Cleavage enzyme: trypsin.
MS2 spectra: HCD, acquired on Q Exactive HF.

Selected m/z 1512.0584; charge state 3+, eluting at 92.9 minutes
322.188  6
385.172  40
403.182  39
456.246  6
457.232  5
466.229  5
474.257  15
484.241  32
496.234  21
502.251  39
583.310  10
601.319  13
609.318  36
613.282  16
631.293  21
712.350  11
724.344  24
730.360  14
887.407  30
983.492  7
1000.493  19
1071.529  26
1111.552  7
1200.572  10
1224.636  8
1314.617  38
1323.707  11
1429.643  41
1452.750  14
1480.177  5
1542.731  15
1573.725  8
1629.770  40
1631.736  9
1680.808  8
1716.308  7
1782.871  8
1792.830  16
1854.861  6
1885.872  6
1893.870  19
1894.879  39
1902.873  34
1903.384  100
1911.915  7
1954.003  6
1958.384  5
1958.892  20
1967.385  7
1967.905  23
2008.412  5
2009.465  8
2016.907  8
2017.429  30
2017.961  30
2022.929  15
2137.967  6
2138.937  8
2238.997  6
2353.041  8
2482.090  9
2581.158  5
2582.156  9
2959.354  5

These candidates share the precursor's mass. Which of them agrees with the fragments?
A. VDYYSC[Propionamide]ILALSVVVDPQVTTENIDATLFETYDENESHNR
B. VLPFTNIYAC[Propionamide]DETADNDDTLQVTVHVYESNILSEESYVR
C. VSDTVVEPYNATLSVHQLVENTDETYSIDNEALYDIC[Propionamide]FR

Chosen: C (VSDTVVEPYNATLSVHQLVENTDETYSIDNEALYDIC[Propionamide]FR).

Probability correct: 0.99
Identified fragments:
- y32^2+ isotope, 1903.384
- y11, 1429.643
- b4-H2O, 385.172
- y13, 1629.770
- b5, 502.251
- b4, 403.182
- y15 isotope, 1894.879
- y10, 1314.617
- y4, 609.318
- y32^2+, 1902.873
- b5-H2O, 484.241
- y6, 887.407
- y8, 1071.529
- y5, 724.344
- y3, 496.234
- y33-NH3^2+, 1958.892
- y7, 1000.493
- y15, 1893.870
- y14, 1792.830
- y12, 1542.731
- a5, 474.257
- y16, 2022.929
- b7, 730.360
- b6, 601.319
- b7-H2O, 712.350
- y9, 1200.572
- b6-H2O, 583.310
- y20, 2482.090
- y21 isotope, 2582.156
- y19, 2353.041
- y33^2+, 1967.385
- y18, 2238.997
- y17, 2137.967
- y2, 322.188
- int(LVEN), 456.246
- b18, 1954.003
- y33-H2O^2+, 1958.384
- y21, 2581.158
- y24^2+, 1480.177
- y24, 2959.354
- y34-NH3^2+, 2008.412